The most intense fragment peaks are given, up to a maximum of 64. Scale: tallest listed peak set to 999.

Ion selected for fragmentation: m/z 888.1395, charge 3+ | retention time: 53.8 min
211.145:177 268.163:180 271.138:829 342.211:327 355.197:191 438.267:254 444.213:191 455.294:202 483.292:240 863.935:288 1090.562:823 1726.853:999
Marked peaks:
mz,ion
444.21,y4
1726.85,y16
863.94,y16^2+
1090.56,y21^2+
271.14,b3 +VGN
483.29,b5 +VL
455.29,a5
211.15,internal-LP
268.16,internal-PLG
355.20,internal-EKP
Top hit: VGNVLPLGSVPEGTIVSNVEEKPGDR
P(correct): 60%
Measured neutral mass: 2661.397 Da

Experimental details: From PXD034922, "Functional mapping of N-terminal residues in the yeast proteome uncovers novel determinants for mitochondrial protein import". The sample under study is from Saccharomyces cerevisiae. Experimental condition: strain: BY4741; material: cells; genotype: NAT3-protein A tagged; treatment: bait Nat3p (NatB); extract: IgG affinity purification of translating ribosomes (sel-TRAP). The protease used was trypsin. The fragmentation method was HCD, and the measurements were made on Q Exactive.